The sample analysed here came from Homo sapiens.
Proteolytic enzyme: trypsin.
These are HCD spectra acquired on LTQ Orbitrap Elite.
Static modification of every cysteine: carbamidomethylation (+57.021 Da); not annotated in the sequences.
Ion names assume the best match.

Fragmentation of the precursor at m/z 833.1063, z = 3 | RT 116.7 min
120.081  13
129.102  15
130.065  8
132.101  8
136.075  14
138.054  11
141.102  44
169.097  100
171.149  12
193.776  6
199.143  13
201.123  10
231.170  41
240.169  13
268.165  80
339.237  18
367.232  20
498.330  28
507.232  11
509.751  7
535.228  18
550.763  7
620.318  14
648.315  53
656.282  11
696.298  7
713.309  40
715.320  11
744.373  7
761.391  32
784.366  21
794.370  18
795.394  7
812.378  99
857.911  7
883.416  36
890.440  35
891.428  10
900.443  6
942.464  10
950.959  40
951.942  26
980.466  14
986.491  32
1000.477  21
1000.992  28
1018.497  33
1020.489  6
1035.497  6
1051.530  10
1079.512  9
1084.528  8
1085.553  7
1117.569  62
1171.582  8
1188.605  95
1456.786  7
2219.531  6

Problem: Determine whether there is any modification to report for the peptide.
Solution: No modification to report.

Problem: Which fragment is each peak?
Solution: 132.101 y1 | 231.170 y2 | 498.330 y5 | 535.228 b4 | 648.315 b5 | 761.391 b6 | 890.440 b7 | 1018.497 b8 | 509.751 b8(2+) | 1117.569 b9 | 1188.605 b10 | 857.911 b15(2+) | 950.959 b17(2+) | 1000.477 b18(2+) | 1084.528 b20(2+) | 1171.582 b10-17 | 507.232 a4 | 620.318 a5 | 268.165 VAP internal | 367.232 VPAV internal | 136.075 Imm-Y

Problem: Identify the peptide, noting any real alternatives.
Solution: AYYHLLEQVAPKGDEEGVPAVVI
P(correct): 99%

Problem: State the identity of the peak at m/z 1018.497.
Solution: m/z 1018.497 is labelled b8, which refers to the first 8 residues (AYYHLLEQ), charge 1+.

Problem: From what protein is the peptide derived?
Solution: Plastin-2 (LCP1, P13796), residues 298 to 320.